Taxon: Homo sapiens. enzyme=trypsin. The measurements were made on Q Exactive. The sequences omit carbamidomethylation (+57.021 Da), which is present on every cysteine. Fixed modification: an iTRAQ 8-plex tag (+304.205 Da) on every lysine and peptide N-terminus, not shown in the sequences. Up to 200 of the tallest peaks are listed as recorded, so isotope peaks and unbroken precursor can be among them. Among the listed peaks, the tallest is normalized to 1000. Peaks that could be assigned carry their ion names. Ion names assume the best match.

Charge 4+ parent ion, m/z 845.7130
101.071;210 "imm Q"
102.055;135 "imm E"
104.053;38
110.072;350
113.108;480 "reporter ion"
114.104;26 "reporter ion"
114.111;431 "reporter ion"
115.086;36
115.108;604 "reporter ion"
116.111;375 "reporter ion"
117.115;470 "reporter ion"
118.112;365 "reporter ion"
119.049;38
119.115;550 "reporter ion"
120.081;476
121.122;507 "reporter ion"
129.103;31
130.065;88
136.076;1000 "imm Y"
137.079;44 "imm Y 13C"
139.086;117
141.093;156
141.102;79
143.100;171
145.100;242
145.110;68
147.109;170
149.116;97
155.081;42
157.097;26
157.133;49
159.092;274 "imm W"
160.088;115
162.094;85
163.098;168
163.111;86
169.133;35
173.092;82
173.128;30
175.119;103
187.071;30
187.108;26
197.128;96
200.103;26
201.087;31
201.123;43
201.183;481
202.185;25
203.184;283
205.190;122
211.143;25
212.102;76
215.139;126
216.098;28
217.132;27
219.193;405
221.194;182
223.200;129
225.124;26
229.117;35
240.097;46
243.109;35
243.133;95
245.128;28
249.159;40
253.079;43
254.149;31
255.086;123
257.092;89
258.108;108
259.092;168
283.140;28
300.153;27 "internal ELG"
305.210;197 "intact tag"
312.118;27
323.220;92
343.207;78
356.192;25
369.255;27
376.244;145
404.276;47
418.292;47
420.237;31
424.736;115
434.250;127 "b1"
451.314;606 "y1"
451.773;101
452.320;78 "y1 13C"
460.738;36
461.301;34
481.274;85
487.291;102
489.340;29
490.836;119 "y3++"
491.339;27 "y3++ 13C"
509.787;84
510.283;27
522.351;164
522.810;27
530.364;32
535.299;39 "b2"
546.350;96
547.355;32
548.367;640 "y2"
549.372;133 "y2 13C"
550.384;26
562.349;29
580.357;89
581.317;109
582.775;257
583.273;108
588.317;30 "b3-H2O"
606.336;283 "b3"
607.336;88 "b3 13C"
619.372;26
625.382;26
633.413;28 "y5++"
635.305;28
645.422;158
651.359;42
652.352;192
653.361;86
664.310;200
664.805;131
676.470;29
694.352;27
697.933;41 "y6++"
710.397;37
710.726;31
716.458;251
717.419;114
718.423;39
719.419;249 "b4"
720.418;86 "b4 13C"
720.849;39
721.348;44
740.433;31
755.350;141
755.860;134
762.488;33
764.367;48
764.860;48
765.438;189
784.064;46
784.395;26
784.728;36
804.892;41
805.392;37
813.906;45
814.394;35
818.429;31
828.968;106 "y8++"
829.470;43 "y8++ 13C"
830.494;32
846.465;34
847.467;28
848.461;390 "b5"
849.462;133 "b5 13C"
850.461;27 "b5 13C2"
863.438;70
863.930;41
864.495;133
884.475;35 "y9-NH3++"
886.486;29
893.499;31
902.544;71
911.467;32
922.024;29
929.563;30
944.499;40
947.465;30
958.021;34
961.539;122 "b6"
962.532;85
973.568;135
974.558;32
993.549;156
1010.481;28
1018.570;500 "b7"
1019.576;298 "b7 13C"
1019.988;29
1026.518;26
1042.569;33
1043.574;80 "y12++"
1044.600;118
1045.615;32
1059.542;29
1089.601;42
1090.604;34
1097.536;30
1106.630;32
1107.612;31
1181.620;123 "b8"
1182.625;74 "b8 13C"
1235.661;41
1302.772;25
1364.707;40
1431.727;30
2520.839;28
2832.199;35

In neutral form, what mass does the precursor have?
From (m/z − 1.00728) × 4 we get 3378.823 Da.

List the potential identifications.
ETAIELGYLTAEQFDEWVKPK - 99%

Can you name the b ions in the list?
b1, b2, b3, b4, b5, b6, b7 and b8.

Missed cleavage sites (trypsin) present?
No missed cleavages.

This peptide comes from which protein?
Fumarate hydratase, mitochondrial (FH, P07954), residues 484 to 504.